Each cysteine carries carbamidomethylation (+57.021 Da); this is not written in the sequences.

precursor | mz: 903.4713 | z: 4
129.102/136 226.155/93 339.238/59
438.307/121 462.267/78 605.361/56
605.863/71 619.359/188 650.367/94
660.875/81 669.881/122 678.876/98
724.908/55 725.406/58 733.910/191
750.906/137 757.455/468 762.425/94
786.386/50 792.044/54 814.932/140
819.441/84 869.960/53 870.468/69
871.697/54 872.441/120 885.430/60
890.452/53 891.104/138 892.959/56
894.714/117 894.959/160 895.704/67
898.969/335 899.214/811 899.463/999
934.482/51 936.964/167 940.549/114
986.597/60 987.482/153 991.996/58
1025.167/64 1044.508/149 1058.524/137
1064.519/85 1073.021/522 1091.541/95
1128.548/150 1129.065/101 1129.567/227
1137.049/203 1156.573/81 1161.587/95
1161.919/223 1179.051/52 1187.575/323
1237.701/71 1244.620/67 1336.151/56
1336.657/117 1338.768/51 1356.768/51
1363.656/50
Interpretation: KPLVTGSKEPSITQGNTEDQGSGPSETKPVVSISR
Assignment confidence: firm, 99%
Molecular formula: C152H256N44O57; Monoisotopic mass: 3609.8486 Da; Error: +2.1 ppm; Intensity explained: 85%; From protein: Conserved oligomeric Golgi complex subunit 2 (COG2, Q14746); Taxon: Homo sapiens; Measured neutral mass: 3609.856 Da; Residues the ladder does not order: T5-E9, P10-I12, G21-S22, P24-E26, P29-V31, S32-R35
Peak identities: 226.155 -> b2; 339.238 -> b3; 438.307 -> b4; 462.267 -> y4; 619.359 -> b12^2; 650.367 -> y12^2; 660.875 -> b13-H2O^2; 669.881 -> b13^2; 678.876 -> y13^2; 724.908 -> b14-H2O^2; 725.406 -> b14-NH3^2; 733.910 -> b14^2; 750.906 -> y15^2; 757.455 -> y7; 762.425 -> b15^2; 792.044 -> y23^3; 814.932 -> y16^2; 819.441 -> b16^2; 869.960 -> b17^2; 870.468 -> b17^2+i; 872.441 -> y17^2; 891.104 -> y26^3; 898.969 -> precursor-H2O^4; 899.214 -> precursor-NH3^4; 899.463 -> precursor-NH3^4+i; 934.482 -> b18^2; 936.964 -> y18^2; 940.549 -> b9; 986.597 -> y9; 987.482 -> y19^2; 991.996 -> b19^2; 1044.508 -> y20^2; 1058.524 -> y31^3; 1064.519 -> y21-NH3^2; 1073.021 -> y21^2; 1091.541 -> y32^3; 1128.548 -> y22-NH3^2; 1137.049 -> y22^2; 1156.573 -> b23^2; 1161.587 -> y34^3; 1161.919 -> y34^3+i; 1179.051 -> y23-NH3^2; 1187.575 -> y23^2; 1237.701 -> b12; 1336.151 -> y26^2; 1336.657 -> y26^2+i; 1338.768 -> b13; 1356.768 -> y13; 1363.656 -> b27^2

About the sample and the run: Organism: Homo sapiens. The enzyme used for digestion was trypsin. Frag. method: HCD.